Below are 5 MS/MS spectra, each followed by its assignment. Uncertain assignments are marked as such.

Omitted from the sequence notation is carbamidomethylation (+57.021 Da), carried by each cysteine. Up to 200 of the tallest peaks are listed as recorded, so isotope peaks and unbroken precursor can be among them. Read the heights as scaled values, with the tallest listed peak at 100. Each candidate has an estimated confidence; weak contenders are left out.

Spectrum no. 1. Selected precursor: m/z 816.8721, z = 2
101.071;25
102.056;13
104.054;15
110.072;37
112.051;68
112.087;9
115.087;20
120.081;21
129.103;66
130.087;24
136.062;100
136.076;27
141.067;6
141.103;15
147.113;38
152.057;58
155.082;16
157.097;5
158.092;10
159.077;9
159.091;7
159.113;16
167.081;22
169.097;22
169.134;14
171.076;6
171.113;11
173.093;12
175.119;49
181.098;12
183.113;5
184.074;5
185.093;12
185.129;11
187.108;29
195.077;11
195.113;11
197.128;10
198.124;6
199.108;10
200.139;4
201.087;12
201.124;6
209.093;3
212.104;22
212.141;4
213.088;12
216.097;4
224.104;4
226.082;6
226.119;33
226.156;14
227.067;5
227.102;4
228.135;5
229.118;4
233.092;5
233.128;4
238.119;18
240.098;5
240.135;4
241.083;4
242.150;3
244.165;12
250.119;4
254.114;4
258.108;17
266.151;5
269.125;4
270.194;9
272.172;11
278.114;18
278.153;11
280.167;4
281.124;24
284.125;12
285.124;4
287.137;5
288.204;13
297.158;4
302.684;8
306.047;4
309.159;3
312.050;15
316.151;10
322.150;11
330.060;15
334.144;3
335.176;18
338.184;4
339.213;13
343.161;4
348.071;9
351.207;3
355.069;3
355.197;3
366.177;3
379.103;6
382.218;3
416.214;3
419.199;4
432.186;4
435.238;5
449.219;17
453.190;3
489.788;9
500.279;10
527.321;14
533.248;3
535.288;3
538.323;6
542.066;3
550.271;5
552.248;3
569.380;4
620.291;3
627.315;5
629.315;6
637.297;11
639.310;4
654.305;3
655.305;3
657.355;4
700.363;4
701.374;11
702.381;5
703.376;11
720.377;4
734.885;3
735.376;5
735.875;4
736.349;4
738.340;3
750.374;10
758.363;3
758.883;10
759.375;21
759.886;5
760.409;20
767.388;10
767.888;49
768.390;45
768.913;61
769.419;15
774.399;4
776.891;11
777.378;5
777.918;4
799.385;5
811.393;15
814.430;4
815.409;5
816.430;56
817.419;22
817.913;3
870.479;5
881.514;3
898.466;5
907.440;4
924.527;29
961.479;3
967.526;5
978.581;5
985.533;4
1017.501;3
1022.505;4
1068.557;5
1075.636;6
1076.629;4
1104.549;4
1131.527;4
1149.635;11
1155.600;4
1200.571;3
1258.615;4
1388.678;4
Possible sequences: {"RLS(ph)SSNGTLSTNGMK": 0.55, "RLSS(ph)SNGTLSTNGMK": 0.20, "RLSSS(ph)NGTLSTNGMK": 0.15}
The fragments leave the site open.
Protein's organism: Neurospora crassa
Peaks accounted for, taking the likeliest candidate: 147.113 [y1] | 278.153 [y2] | 335.176 [y3] | 449.219 [y4] | 550.271 [y5] | 637.297 [y6] | 750.374 [y7] | 1022.505 [y10] | 270.194 [b2] | 129.103 [y1-18] | 130.087 [y1-17] | 432.186 [y4-17] | 533.248 [y5-17] | 339.213 [b3-98] | 627.315 [b6-98] | 898.466 [b9-98] | 629.315 [b13-98^2+] | 1388.678 [b14-98] | 767.888 [prec-98^2+] | 104.054 [imm(M)] | 112.087 [imm(R-17)] | 768.390 [prec-98^2+ isotope]

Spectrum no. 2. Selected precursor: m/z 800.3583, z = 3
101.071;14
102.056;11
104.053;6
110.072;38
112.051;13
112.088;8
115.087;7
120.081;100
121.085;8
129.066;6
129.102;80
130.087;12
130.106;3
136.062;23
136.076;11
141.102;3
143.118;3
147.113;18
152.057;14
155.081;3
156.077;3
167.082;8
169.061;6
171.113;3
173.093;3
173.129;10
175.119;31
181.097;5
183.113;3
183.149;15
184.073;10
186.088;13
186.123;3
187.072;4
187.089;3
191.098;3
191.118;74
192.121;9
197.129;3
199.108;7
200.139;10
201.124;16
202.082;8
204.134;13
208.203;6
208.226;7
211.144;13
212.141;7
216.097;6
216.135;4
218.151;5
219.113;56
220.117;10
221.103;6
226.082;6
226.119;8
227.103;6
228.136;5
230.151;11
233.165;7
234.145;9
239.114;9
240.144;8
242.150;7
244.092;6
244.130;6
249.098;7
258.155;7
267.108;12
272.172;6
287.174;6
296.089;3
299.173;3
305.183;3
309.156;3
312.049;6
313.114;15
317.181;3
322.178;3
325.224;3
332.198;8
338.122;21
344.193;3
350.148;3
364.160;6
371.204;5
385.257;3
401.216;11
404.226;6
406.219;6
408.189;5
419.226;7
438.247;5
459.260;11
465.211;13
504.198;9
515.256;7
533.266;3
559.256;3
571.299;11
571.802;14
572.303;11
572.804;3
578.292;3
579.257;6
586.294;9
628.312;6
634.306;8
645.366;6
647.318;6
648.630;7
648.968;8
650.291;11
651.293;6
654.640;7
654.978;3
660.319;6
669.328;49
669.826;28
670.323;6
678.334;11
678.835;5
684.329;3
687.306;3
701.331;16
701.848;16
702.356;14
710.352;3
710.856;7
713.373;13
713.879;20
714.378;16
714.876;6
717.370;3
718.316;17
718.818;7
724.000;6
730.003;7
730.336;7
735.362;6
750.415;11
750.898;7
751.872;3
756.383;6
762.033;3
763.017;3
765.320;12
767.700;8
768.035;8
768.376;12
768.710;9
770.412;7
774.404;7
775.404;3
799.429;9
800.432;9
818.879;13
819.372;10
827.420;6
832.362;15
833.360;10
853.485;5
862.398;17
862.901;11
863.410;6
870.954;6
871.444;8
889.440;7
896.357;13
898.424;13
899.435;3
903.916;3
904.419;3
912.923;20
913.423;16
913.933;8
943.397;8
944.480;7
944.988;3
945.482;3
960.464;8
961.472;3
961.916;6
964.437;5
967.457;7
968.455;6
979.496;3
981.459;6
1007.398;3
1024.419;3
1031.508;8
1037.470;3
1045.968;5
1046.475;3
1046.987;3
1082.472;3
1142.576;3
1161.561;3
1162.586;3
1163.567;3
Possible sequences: {"LPEHTSPSDVRDS(ph)YTTEQTR": 0.95}
Modified residues: phosphorylation on S13 | Calculated mass: 2398.0438 Da | Share of listed intensity explained: 26% | Protein's organism: Neurospora crassa
Peaks accounted for: 175.119 [y1] | 404.226 [y3] | 533.266 [y4] | 634.306 [y5] | 735.362 [y6] | 898.424 [y7] | 718.316 [y11^2+] | 961.916 [y16^2+] | 211.144 [b2] | 578.292 [b5] | 964.437 [b9] | 258.155 [y2-18] | 515.256 [y4-18] | 967.457 [y8-98] | 1082.472 [y9-98] | 669.328 [y11-98^2+] | 818.879 [y14-98^2+] | 862.398 [y15-98^2+] | 912.923 [y16-98^2+] | 981.459 [y17-98^2+] | 1045.968 [y18-98^2+] | 322.178 [b3-18] | 647.318 [b6-18] | 183.149 [a2] | 767.700 [prec-98^3+] | 364.160 [internal-PEH] | 371.204 [internal-DVR] | 465.211 [internal-PEHT] | 101.071 [imm(Q)] | 102.056 [imm(E)] | 110.072 [imm(H)] | 112.088 [imm(R-17)] | 136.076 [imm(Y)] | 669.826 [y11-98^2+ isotope] | 670.323 [y11-98^2+ 2nd isotope] | 718.818 [y11^2+ isotope] | 768.035 [prec-98^3+ isotope] | 768.376 [prec-98^3+ 2nd isotope] | 768.710 [prec-98^3+ 3rd isotope] | 862.901 [y15-98^2+ isotope] | 863.410 [y15-98^2+ 2nd isotope] | 899.435 [y7 isotope] | 913.423 [y16-98^2+ isotope] | 968.455 [y8-98 isotope] | 1046.475 [y18-98^2+ isotope]

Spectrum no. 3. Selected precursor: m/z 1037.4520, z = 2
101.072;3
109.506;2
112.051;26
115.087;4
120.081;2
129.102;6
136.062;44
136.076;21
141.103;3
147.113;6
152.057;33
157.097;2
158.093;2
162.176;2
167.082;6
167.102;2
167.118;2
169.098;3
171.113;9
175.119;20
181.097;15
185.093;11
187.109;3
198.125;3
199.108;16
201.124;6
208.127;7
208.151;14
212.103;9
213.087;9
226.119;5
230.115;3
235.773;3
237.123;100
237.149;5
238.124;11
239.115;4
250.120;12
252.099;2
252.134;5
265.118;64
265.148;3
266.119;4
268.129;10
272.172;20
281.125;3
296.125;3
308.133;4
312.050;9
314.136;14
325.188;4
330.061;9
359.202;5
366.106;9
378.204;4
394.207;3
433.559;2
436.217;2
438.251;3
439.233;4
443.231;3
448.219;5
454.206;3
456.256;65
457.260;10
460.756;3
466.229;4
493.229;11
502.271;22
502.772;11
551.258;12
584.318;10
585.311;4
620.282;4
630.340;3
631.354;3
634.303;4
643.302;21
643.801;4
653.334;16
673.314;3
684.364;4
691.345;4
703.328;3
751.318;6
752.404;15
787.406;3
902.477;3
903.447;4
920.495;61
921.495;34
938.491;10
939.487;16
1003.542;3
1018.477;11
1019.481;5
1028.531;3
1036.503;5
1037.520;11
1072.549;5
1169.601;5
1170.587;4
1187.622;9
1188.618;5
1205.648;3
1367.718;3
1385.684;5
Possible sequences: {"TYIDPTPST(ph)PAVS(ph)QPPSR": 0.65, "TYIDPT(ph)PSTPAVS(ph)QPPSR": 0.20, "TYIDPTPS(ph)TPAVS(ph)QPPSR": 0.15}
The fragments leave the site open.
Protein's organism: Neurospora crassa
Peaks accounted for, taking the likeliest candidate: 175.119 [y1] | 359.202 [y3] | 456.256 [y4] | 584.318 [y5] | 751.318 [y6] | 1018.477 [y9] | 265.118 [b2] | 378.204 [b3] | 493.229 [b4] | 158.093 [y1-17] | 438.251 [y4-18] | 439.233 [y4-17] | 653.334 [y6-98] | 752.404 [y7-98] | 920.495 [y9-98] | 460.756 [y9-98^2+] | 551.258 [y10-98^2+] | 643.302 [y12-98^2+] | 673.314 [b6-18] | 237.123 [a2] | 141.103 [internal-PA-28] | 157.097 [internal-PS-28] | 167.082 [internal-PS-18] | 169.098 [internal-PA] | 171.113 [internal-AV] | 181.097 [internal-PT-18] | 185.093 [internal-PS] | 198.125 [internal-QP-28] | 199.108 [internal-PT] | 213.087 [internal-DP] | 226.119 [internal-QP] | 296.125 [internal-DPT-18] | 314.136 [internal-DPT] | 366.106 [internal-PST(ph)] | 101.072 [imm(Q)] | 136.076 [imm(Y)] | 238.124 [a2 isotope] | 266.119 [b2 isotope] | 457.260 [y4 isotope] | 643.801 [y12-98^2+ isotope] | 921.495 [y9-98 isotope] | 1019.481 [y9 isotope]

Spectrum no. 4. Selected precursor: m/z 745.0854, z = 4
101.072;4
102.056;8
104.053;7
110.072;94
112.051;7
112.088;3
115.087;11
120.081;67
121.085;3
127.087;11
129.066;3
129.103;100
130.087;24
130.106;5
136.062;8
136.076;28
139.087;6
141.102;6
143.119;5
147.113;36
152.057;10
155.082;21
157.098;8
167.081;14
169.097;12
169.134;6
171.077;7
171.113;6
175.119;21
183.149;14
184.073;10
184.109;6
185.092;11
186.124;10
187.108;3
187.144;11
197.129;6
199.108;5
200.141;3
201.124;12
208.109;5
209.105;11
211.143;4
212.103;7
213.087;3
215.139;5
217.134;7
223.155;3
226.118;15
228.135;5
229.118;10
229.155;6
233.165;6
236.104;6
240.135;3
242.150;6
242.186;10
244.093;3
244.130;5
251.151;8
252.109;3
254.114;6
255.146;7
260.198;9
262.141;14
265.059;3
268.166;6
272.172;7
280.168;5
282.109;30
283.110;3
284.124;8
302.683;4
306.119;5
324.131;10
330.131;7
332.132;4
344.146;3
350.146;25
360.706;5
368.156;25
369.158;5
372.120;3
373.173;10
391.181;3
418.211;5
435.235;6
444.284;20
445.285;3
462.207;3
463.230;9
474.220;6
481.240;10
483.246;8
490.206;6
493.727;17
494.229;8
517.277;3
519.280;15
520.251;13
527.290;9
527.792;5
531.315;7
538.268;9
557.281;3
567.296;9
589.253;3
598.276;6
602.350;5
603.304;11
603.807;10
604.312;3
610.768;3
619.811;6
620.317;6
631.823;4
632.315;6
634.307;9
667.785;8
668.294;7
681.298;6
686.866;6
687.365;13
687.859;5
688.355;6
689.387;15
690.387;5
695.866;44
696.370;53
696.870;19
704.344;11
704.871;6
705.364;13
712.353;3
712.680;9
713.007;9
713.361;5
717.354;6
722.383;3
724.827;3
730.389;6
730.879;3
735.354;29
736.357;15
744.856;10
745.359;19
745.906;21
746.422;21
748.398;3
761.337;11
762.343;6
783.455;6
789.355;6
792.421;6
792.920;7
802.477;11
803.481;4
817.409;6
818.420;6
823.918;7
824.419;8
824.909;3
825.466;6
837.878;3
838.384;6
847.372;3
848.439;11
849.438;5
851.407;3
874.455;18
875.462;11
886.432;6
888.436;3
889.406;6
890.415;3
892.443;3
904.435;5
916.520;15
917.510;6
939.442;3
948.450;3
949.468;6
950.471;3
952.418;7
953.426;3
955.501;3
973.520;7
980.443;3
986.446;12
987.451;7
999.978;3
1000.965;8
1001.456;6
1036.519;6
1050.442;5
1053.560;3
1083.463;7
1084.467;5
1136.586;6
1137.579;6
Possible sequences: {"ETHLGPLSS(ph)PFSRS(ph)PSTSTITDKEDK": 0.35, "ETHLGPLSS(ph)PFSRSPS(ph)TSTITDKEDK": 0.10, "ETHLGPLSS(ph)PFS(ph)RSPSTSTITDKEDK": 0.10, "ETHLGPLSSPFSRS(ph)PS(ph)TSTITDKEDK": 0.05}
The fragments leave the site open.
Peaks accounted for, taking the likeliest candidate: 147.113 [y1] | 262.141 [y2] | 391.181 [y3] | 519.280 [y4] | 634.307 [y5] | 212.103 [y5^3+] | 735.354 [y6] | 848.439 [y7] | 949.468 [y8] | 1036.519 [y9] | 1137.579 [y10] | 368.156 [b3] | 481.240 [b4] | 538.268 [b5] | 748.398 [b7] | 129.103 [y1-18] | 130.087 [y1-17] | 244.130 [y2-18] | 373.173 [y3-18] | 717.354 [y6-18] | 213.087 [b2-18] | 350.146 [b3-18] | 463.230 [b4-18] | 520.251 [b5-18] | 730.389 [b7-18] | 817.409 [b8-18] | 696.370 [b13-98^2+] | 102.056 [a1] | 268.166 [internal-LGP] | 474.220 [internal-TDKE] | 110.072 [imm(H)] | 112.088 [imm(R-17)] | 120.081 [imm(F)] | 121.085 [imm(F) isotope] | 130.106 [y1-18 isotope] | 369.158 [b3 isotope] | 696.870 [b13-98^2+ isotope] | 736.357 [y6 isotope] | 849.438 [y7 isotope] | 950.471 [y8 isotope]

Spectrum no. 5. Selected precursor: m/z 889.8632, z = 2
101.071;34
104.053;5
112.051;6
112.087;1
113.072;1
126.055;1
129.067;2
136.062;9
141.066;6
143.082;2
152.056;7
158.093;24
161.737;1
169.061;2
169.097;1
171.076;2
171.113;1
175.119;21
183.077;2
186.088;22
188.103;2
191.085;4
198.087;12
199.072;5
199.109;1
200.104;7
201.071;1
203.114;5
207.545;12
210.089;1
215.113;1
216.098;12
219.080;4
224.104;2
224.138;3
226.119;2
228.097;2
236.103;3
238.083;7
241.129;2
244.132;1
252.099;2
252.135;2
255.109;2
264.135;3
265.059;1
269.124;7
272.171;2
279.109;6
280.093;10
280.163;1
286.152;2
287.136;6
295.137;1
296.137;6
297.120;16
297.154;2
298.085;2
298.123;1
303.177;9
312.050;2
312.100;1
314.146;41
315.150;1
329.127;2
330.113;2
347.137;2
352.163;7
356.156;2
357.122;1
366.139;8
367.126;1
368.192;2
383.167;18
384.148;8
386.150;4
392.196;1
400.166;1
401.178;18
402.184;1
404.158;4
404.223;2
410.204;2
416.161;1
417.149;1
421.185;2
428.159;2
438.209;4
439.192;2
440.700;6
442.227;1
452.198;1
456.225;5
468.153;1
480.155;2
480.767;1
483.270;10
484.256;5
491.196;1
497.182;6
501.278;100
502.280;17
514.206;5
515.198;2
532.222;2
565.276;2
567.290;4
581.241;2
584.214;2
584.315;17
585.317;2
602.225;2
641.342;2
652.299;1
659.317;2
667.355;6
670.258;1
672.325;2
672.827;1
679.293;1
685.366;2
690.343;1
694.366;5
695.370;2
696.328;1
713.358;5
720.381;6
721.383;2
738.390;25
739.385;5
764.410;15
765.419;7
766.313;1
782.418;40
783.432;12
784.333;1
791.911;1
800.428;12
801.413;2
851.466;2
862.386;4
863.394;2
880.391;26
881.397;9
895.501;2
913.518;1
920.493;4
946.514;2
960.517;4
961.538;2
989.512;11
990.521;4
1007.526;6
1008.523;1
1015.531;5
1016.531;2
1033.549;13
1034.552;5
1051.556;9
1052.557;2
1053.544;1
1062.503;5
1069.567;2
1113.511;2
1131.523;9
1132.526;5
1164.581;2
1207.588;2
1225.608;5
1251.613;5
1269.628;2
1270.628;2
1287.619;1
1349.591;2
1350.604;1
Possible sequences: {"NAQSMSS(ph)LPTT(ph)PTQR": 0.80, "NAQSMS(ph)SLPTT(ph)PTQR": 0.15}
The fragments leave the site open.
Protein's organism: Neurospora crassa
Peaks accounted for, taking the likeliest candidate: 175.119 [y1] | 303.177 [y2] | 404.223 [y3] | 501.278 [y4] | 880.391 [y7] | 440.700 [y7^2+] | 186.088 [b2] | 314.146 [b3] | 401.178 [b4] | 532.222 [b5] | 483.270 [y4-18] | 484.256 [y4-17] | 584.315 [y5-98] | 685.366 [y6-98] | 766.313 [y6-17] | 782.418 [y7-98] | 862.386 [y7-18] | 895.501 [y8-98] | 1062.503 [y9-98] | 169.061 [b2-17] | 296.137 [b3-18] | 297.120 [b3-17] | 383.167 [b4-18] | 384.148 [b4-17] | 514.206 [b5-18] | 602.225 [b6-17] | 158.093 [a2] | 286.152 [a3] | 171.113 [internal-PT-28] | 188.103 [internal-QS-28] | 191.085 [internal-SM-28] | 198.087 [internal-QS-18] | 199.109 [internal-PT] | 200.104 [internal-AQ] | 201.071 [internal-SM-18] | 216.098 [internal-QS] | 219.080 [internal-SM] | 269.124 [internal-AQS-18] | 287.136 [internal-AQS] | 329.127 [internal-QSM-18] | 347.137 [internal-QSM] | 101.071 [imm(Q)] | 104.053 [imm(M)] | 112.087 [imm(R-17)] | 298.123 [b3-17 isotope] | 315.150 [b3 isotope] | 402.184 [b4 isotope] | 502.280 [y4 isotope] | 585.317 [y5-98 isotope] | 863.394 [y7-18 isotope] | 881.397 [y7 isotope]

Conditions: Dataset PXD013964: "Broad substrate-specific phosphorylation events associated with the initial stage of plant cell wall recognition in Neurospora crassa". The origin of the sample is Neurospora crassa. Digestion: trypsin. Run on Q Exactive.